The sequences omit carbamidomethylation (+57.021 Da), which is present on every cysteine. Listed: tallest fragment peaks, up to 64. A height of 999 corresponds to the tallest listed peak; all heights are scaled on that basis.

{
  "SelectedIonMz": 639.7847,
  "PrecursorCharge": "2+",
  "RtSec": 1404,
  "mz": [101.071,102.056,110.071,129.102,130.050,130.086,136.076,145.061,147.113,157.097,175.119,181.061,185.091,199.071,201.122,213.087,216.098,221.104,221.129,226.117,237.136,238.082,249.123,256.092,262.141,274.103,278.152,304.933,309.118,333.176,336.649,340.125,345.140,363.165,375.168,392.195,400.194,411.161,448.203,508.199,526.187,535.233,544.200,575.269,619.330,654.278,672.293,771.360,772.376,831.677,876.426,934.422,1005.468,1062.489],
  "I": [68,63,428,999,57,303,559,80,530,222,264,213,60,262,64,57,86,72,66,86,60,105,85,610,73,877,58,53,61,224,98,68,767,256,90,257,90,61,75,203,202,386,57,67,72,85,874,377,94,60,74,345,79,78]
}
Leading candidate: [+42.0106]-SSGAYVHSDADK (confidence 0.99)
Theoretical neutral mass: 1277.5524 Da; Mass error: +1.9 ppm; Share of listed intensity explained: 77%; Bonds covered: 11 of 11; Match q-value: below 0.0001; Observed mass: 1277.555 Da; Order not shown by the fragments: none
Fragment matches: 102.056 = a1; 110.071 = imm(H); 129.102 = y1-H2O; 130.050 = b1; 130.086 = y1-NH3; 136.076 = imm(Y); 145.061 = int SG; 147.113 = y1; 199.071 = b2-H2O; 216.098 = int SGA; 237.136 = int VH; 256.092 = b3-H2O; 262.141 = y2; 274.103 = b3; 333.176 = y3; 336.649 = y6^2; 340.125 = int HSD; 345.140 = b4; 400.194 = int YVH; 411.161 = int HSDA; 448.203 = y4; 508.199 = b5; 535.233 = y5; 575.269 = y11^2; 654.278 = y6-H2O; 672.293 = y6; 771.360 = y7; 934.422 = y8; 1005.468 = y9; 1062.489 = y10

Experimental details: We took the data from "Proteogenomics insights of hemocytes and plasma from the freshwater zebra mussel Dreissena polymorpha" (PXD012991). The sample analysed here came from Dreissena polymorpha. Enzyme used for proteolysis: trypsin. MS instrument: Q Exactive.